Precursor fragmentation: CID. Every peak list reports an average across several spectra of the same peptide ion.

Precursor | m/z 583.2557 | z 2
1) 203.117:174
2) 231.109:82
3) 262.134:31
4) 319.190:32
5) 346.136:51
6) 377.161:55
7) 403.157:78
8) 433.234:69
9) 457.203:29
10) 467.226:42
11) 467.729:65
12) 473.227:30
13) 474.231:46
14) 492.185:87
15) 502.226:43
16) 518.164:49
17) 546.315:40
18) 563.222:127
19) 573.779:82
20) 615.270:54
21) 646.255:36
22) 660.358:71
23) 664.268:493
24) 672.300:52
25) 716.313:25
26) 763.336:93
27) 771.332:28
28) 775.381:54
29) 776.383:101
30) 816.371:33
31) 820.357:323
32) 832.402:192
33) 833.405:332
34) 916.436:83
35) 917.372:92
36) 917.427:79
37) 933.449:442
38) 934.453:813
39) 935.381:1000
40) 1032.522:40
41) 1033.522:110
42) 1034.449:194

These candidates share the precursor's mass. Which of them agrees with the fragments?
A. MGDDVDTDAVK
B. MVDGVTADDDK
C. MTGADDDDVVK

MVDGVTADDDK (B).

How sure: firm
Fragment annotation: y2 (262.13); y3 (377.16); y4 (492.19); y5 (563.22); y6 (664.27); y7 (763.34); y8 (820.36); y9 (935.38); y10 (1034.45); b2 (231.11); b3 (346.14); b4 (403.16); b5 (502.23); y6-H2O (646.26); y9-H2O (917.37); a2 (203.12); a5 (474.23)